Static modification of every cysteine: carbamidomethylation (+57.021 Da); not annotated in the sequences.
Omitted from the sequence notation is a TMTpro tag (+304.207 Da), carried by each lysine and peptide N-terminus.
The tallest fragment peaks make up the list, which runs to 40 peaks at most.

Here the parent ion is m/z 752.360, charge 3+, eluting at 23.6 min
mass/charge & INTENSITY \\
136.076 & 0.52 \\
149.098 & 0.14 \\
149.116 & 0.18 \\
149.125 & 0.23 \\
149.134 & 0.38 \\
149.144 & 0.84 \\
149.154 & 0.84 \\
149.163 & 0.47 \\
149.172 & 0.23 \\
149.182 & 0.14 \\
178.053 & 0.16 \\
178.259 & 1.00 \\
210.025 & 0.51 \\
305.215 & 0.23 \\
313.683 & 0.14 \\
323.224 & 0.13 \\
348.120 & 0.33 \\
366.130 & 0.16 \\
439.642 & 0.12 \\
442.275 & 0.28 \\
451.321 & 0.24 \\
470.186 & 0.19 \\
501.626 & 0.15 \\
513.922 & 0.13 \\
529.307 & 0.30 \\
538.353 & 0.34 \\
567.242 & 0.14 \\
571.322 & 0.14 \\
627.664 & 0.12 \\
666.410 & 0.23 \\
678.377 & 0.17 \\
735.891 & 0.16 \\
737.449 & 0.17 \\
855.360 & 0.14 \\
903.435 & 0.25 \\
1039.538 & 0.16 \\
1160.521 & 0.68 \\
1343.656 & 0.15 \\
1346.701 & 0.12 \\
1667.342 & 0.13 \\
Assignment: HSPPQEDPCTACGPLER, 0.90
Chemical formula: C87[13C]7H148N26[15N]2O32S2
Calculated mass: 2254.0431 Da
Explained intensity: 19%
Bonds covered: 6 of 16
Protein: Sphingomyelin phosphodiesterase 2 (Smpd2, O70572)
Taxon: Mus musculus
Interpreted peaks:
* 1160.521 = y10
* 529.307 = b2
* 442.275 = b1
* 903.435 = y8
* 305.215 = cleaved tag
* 855.360 = y15-NH3²⁺
* 313.683 = b3²⁺
* 571.322 = y5

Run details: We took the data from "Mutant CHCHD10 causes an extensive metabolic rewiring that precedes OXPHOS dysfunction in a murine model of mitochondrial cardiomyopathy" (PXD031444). The origin of the sample is Mus musculus. Experimental condition: material: heart. The peptides come from proteins digested with trypsin. For these measurements the instrument was Orbitrap Fusion Lumos and fragmentation was done by HCD.